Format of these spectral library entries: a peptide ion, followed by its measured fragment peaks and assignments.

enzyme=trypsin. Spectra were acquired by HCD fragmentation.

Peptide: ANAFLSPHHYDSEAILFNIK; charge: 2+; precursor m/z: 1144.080
```
    mz 157.133 intens 13
    mz 169.060 intens 15 "b2-NH3"
    mz 171.076 intens 12
    mz 183.149 intens 36
    mz 185.055 intens 12
    mz 185.129 intens 22
    mz 186.087 intens 85 "b2"
    mz 189.087 intens 17
    mz 200.139 intens 33
    mz 201.123 intens 14
    mz 203.066 intens 30
    mz 207.123 intens 13
    mz 211.144 intens 49
    mz 212.103 intens 13
    mz 216.098 intens 28
    mz 219.112 intens 12
    mz 233.165 intens 23
    mz 235.119 intens 38
    mz 240.098 intens 13 "b3-NH3"
    mz 241.082 intens 14
    mz 257.124 intens 100 "b3"
    mz 258.106 intens 26
    mz 260.197 intens 28 "y2"
    mz 261.159 intens 26
    mz 262.119 intens 46
    mz 282.180 intens 60
    mz 284.195 intens 13
    mz 286.103 intens 20
    mz 288.119 intens 14 "internal-SEA"
    mz 304.112 intens 12
    mz 307.144 intens 32
    mz 333.155 intens 19 "internal-NAF"
    mz 357.214 intens 26 "y3-NH3"
    mz 359.172 intens 22
    mz 374.241 intens 36 "y3"
    mz 375.202 intens 26 "internal-LFN"
    mz 376.199 intens 22 "a4"
    mz 404.193 intens 14 "b4"
    mz 421.185 intens 18
    mz 466.176 intens 13
    mz 521.309 intens 25 "y4"
    mz 536.212 intens 19
    mz 650.263 intens 14 "internal-PHHYD"
    mz 703.273 intens 21
    mz 726.325 intens 13 "b13-H2O 2+"
    mz 735.324 intens 36 "b13 2+"
    mz 770.842 intens 37 "b14 2+"
    mz 816.346 intens 13
    mz 871.326 intens 12
    mz 872.328 intens 18
    mz 873.325 intens 22
    mz 937.378 intens 20
    mz 975.480 intens 15 "b9"
    mz 986.414 intens 16
    mz 1024.411 intens 17
    mz 1050.467 intens 12
    mz 1137.501 intens 19
    mz 1243.514 intens 12
    mz 1254.570 intens 12
    mz 1469.641 intens 12 "b13"
    mz 1470.636 intens 15 "b13 M+1"
    mz 1540.666 intens 20 "b14"
    mz 1541.685 intens 26
    mz 1653.760 intens 12 "b15"
```
Match confidence: 0.99

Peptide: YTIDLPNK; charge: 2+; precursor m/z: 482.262
```
    mz 70.066 intens 41 "P immonium"
    mz 72.081 intens 26
    mz 74.061 intens 5 "T immonium"
    mz 84.045 intens 13
    mz 84.081 intens 20 "K-NH3 immonium"
    mz 86.097 intens 100 "L/I immonium"
    mz 87.056 intens 5 "N immonium"
    mz 88.040 intens 2 "D immonium"
    mz 91.055 intens 4
    mz 101.071 intens 5
    mz 102.055 intens 8
    mz 110.071 intens 14
    mz 112.087 intens 3
    mz 115.087 intens 2
    mz 119.049 intens 4
    mz 120.081 intens 31
    mz 127.087 intens 3
    mz 129.066 intens 3
    mz 129.102 intens 22 "y1-H2O"
    mz 130.086 intens 6 "y1-NH3"
    mz 136.076 intens 68 "Y immonium"
    mz 141.066 intens 2
    mz 143.117 intens 3
    mz 147.113 intens 9 "y1"
    mz 157.134 intens 3
    mz 158.092 intens 3
    mz 167.081 intens 3
    mz 169.133 intens 3
    mz 173.128 intens 8
    mz 175.119 intens 12
    mz 183.113 intens 3
    mz 183.149 intens 3
    mz 185.165 intens 3
    mz 187.144 intens 7 "internal-TI-CO"
    mz 191.117 intens 2
    mz 192.102 intens 22
    mz 197.128 intens 5 "internal-TI-H2O"
    mz 199.180 intens 3
    mz 201.123 intens 6 "internal-ID-CO"
    mz 202.086 intens 3
    mz 212.103 intens 9 "internal-PN"
    mz 213.159 intens 3
    mz 215.139 intens 5 "internal-TI"
    mz 219.149 intens 4
    mz 229.117 intens 3 "internal-ID"
    mz 235.104 intens 2
    mz 237.123 intens 13 "a2"
    mz 244.165 intens 2
    mz 247.107 intens 3 "b2-H2O"
    mz 261.156 intens 7 "y2"
    mz 265.117 intens 4 "b2"
    mz 323.171 intens 3
    mz 330.166 intens 4 "internal-TID"
    mz 336.676 intens 2
    mz 341.181 intens 5 "y3-NH3"
    mz 358.208 intens 26 "y3"
    mz 415.698 intens 3
    mz 442.266 intens 3
    mz 471.292 intens 6 "y4"
    mz 539.256 intens 3
    mz 578.306 intens 2
    mz 586.316 intens 3 "y5"
    mz 654.394 intens 2
    mz 699.405 intens 3 "y6"
```
Match confidence: 0.99

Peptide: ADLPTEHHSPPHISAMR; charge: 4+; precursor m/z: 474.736
```
    mz 136.076 intens 49
    mz 141.066 intens 55
    mz 141.102 intens 15
    mz 143.118 intens 13
    mz 147.113 intens 24
    mz 157.097 intens 15 "internal-SP-CO"
    mz 157.134 intens 11
    mz 158.089 intens 15
    mz 159.077 intens 35 "a2"
    mz 167.094 intens 10
    mz 171.113 intens 25 "internal-PT-CO"
    mz 173.128 intens 11 "internal-IS-CO"
    mz 175.119 intens 100 "y1"
    mz 181.097 intens 19 "internal-PT-H2O"
    mz 183.113 intens 26 "internal-IS-H2O"
    mz 183.149 intens 12
    mz 185.092 intens 13 "internal-SP"
    mz 185.128 intens 10
    mz 187.071 intens 32 "b2"
    mz 199.107 intens 14 "internal-PT"
    mz 200.139 intens 21
    mz 201.123 intens 54 "internal-IS"
    mz 203.121 intens 36
    mz 207.125 intens 15 "internal-PH-CO"
    mz 212.103 intens 10
    mz 221.102 intens 12
    mz 221.127 intens 10
    mz 223.156 intens 11
    mz 225.098 intens 29 "internal-HS"
    mz 231.115 intens 14
    mz 235.121 intens 24 "internal-PH"
    mz 247.107 intens 15
    mz 249.097 intens 11 "internal-EH-H2O"
    mz 267.108 intens 17 "internal-EH"
    mz 275.125 intens 23 "internal-HH"
    mz 289.133 intens 13 "y2-NH3"
    mz 304.178 intens 11
    mz 310.139 intens 11
    mz 314.135 intens 15
    mz 336.149 intens 11
    mz 345.151 intens 11
    mz 350.146 intens 10 "internal-TEH-H2O"
    mz 357.689 intens 28 "y6 2+"
    mz 368.155 intens 12 "internal-TEH"
    mz 377.194 intens 11 "y3"
    mz 393.679 intens 16
    mz 406.217 intens 23 "y7 2+"
    mz 437.215 intens 11
    mz 454.742 intens 42 "y8 2+"
    mz 464.228 intens 82 "y4"
    mz 465.222 intens 18
    mz 496.739 intens 12
    mz 510.736 intens 10
    mz 557.782 intens 11 "y10-H2O 2+"
    mz 577.314 intens 70 "y5"
    mz 603.350 intens 10
    mz 671.289 intens 10
    mz 689.299 intens 16 "internal-PTEHHS"
    mz 714.371 intens 28 "y6"
    mz 716.442 intens 10
    mz 811.423 intens 44 "y7"
    mz 908.476 intens 59 "y8"
    mz 995.510 intens 28 "y9"
    mz 1132.567 intens 11 "y10"
```
Match confidence: 0.99

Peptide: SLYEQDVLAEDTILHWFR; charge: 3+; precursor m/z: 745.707
```
    mz 157.133 intens 8 "internal-LA-CO"
    mz 159.091 intens 9 "W immonium"
    mz 173.128 intens 100 "a2"
    mz 175.118 intens 26 "y1"
    mz 183.112 intens 10 "b2-H2O"
    mz 185.128 intens 8 "internal-LA"
    mz 185.165 intens 9 "internal-VL-CO"
    mz 187.106 intens 23 "internal-DV-CO"
    mz 187.144 intens 28 "internal-TI-CO"
    mz 197.127 intens 8 "internal-TI-H2O"
    mz 200.138 intens 8
    mz 201.088 intens 6 "internal-AE"
    mz 201.123 intens 41 "b2"
    mz 212.102 intens 6
    mz 213.159 intens 11 "internal-VL"
    mz 215.101 intens 11 "internal-DV"
    mz 215.138 intens 11 "internal-TI"
    mz 217.080 intens 8 "internal-DT"
    mz 226.082 intens 7
    mz 226.118 intens 16
    mz 227.065 intens 13
    mz 229.117 intens 12
    mz 240.097 intens 12 "internal-EQ-H2O"
    mz 241.080 intens 7
    mz 242.150 intens 10
    mz 243.132 intens 8
    mz 244.092 intens 32 "internal-QD"
    mz 249.161 intens 7
    mz 258.107 intens 7 "internal-EQ"
    mz 261.159 intens 7
    mz 265.117 intens 26 "internal-YE-CO"
    mz 269.160 intens 7
    mz 278.116 intens 7
    mz 291.167 intens 7
    mz 293.111 intens 18 "internal-YE"
    mz 298.210 intens 7
    mz 322.186 intens 14 "y2"
    mz 324.145 intens 9 "internal-HW"
    mz 328.186 intens 8 "internal-DVL"
    mz 343.161 intens 18 "internal-QDV"
    mz 355.124 intens 18
    mz 377.181 intens 11
    mz 384.205 intens 7
    mz 399.220 intens 6 "internal-DVLA"
    mz 426.199 intens 11
    mz 508.265 intens 20 "y3"
    mz 574.301 intens 6
    mz 644.827 intens 7
    mz 645.328 intens 23 "y4"
    mz 758.412 intens 27 "y5"
    mz 767.409 intens 10
    mz 815.432 intens 8
    mz 822.228 intens 6
    mz 871.489 intens 10 "y6"
    mz 972.543 intens 15 "y7"
    mz 1042.551 intens 8
    mz 1087.566 intens 14 "y8"
    mz 1216.608 intens 16 "y9"
    mz 1218.602 intens 7
    mz 1287.648 intens 22 "y10"
    mz 1329.548 intens 6
    mz 1400.720 intens 15 "y11"
    mz 1401.726 intens 16 "y11 M+1"
    mz 1441.705 intens 6
```
Match confidence: 0.99

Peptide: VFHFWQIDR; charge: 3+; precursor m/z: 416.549
```
    mz 88.040 intens 2 "D immonium"
    mz 93.045 intens 3
    mz 95.061 intens 2
    mz 96.953 intens 5
    mz 101.071 intens 11 "Q immonium"
    mz 103.055 intens 2
    mz 110.071 intens 100 "H immonium"
    mz 112.087 intens 9 "R-NH3 immonium"
    mz 113.071 intens 2
    mz 115.087 intens 5
    mz 116.071 intens 10
    mz 120.081 intens 60 "F immonium"
    mz 129.066 intens 2
    mz 130.065 intens 38
    mz 130.097 intens 3
    mz 132.081 intens 5
    mz 138.066 intens 7
    mz 157.109 intens 2 "y1-H2O"
    mz 158.056 intens 6
    mz 158.093 intens 11 "y1-NH3"
    mz 159.091 intens 29 "W immonium"
    mz 166.061 intens 19
    mz 170.060 intens 8
    mz 175.087 intens 6
    mz 175.119 intens 85 "y1"
    mz 183.113 intens 2
    mz 187.087 intens 4
    mz 196.144 intens 3
    mz 197.128 intens 7
    mz 201.123 intens 2
    mz 212.118 intens 18
    mz 214.155 intens 4
    mz 219.149 intens 6 "a2"
    mz 224.118 intens 3
    mz 240.113 intens 2
    mz 255.109 intens 3
    mz 257.139 intens 41 "internal-FH-CO"
    mz 267.124 intens 2
    mz 268.108 intens 24
    mz 273.118 intens 14 "y2-NH3"
    mz 285.134 intens 76 "internal-FH"
    mz 290.145 intens 22 "y2"
    mz 306.160 intens 5 "internal-FW-CO"
    mz 313.130 intens 3
    mz 315.147 intens 4 "internal-WQ"
    mz 324.145 intens 3
    mz 334.154 intens 6 "internal-FW"
    mz 345.181 intens 3
    mz 366.192 intens 4 "b3-H2O"
    mz 384.203 intens 24 "b3"
    mz 386.204 intens 3 "y3-NH3"
    mz 403.229 intens 26 "y3"
    mz 432.202 intens 14 "internal-FHF"
    mz 501.246 intens 3 "y7 2+"
    mz 503.274 intens 2
    mz 513.278 intens 4 "y4-H2O"
    mz 514.261 intens 22 "y4-NH3"
    mz 525.259 intens 2
    mz 531.284 intens 10 "y4"
    mz 682.329 intens 7
    mz 683.323 intens 3
    mz 717.365 intens 13
    mz 847.408 intens 9 "y6-NH3"
    mz 864.436 intens 17 "y6"
```
Match confidence: 0.99

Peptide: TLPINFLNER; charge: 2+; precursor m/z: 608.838
```
    mz 84.045 intens 7 "E-H2O immonium"
    mz 84.081 intens 6
    mz 86.097 intens 61 "L/I immonium"
    mz 87.056 intens 4 "N immonium"
    mz 88.040 intens 2
    mz 88.045 intens 2
    mz 96.949 intens 2
    mz 96.956 intens 3
    mz 101.071 intens 24
    mz 102.055 intens 2 "E immonium"
    mz 110.072 intens 4
    mz 112.087 intens 7 "R-NH3 immonium"
    mz 115.087 intens 2
    mz 116.071 intens 4
    mz 120.081 intens 15 "F immonium"
    mz 126.091 intens 2
    mz 126.128 intens 2
    mz 129.102 intens 3
    mz 136.075 intens 2
    mz 142.123 intens 7
    mz 143.118 intens 9
    mz 158.092 intens 8 "y1-NH3"
    mz 169.134 intens 3
    mz 173.129 intens 7
    mz 175.119 intens 37 "y1"
    mz 183.114 intens 3
    mz 183.149 intens 97 "internal-LP-CO"
    mz 187.144 intens 100 "a2"
    mz 211.144 intens 23 "internal-LP"
    mz 215.139 intens 8 "b2"
    mz 216.098 intens 2 "internal-NE-CO"
    mz 217.097 intens 3
    mz 226.082 intens 3 "internal-NE-H2O"
    mz 228.134 intens 9 "internal-IN"
    mz 233.165 intens 3 "internal-FL-CO"
    mz 234.123 intens 13 "internal-NF-CO"
    mz 244.092 intens 7 "internal-NE"
    mz 261.160 intens 2 "internal-FL"
    mz 262.118 intens 12 "internal-NF"
    mz 269.125 intens 3
    mz 287.134 intens 4 "y2-NH3"
    mz 304.161 intens 5 "y2"
    mz 325.187 intens 24 "internal-PIN"
    mz 357.185 intens 2
    mz 358.175 intens 3
    mz 366.143 intens 2
    mz 375.203 intens 10 "internal-INF"
    mz 383.163 intens 2
    mz 384.151 intens 4
    mz 401.177 intens 12 "y3-NH3"
    mz 418.205 intens 9 "y3"
    mz 444.265 intens 5
    mz 472.258 intens 4 "internal-PINF"
    mz 514.259 intens 2 "y4-NH3"
    mz 531.288 intens 10 "y4"
    mz 598.410 intens 2
    mz 678.357 intens 12 "y5"
    mz 775.373 intens 10 "y6-NH3"
    mz 792.251 intens 2
    mz 792.400 intens 45 "y6"
    mz 803.368 intens 5
    mz 888.455 intens 2 "y7-NH3"
    mz 905.482 intens 15 "y7"
    mz 1002.536 intens 15 "y8"
```
Match confidence: 0.99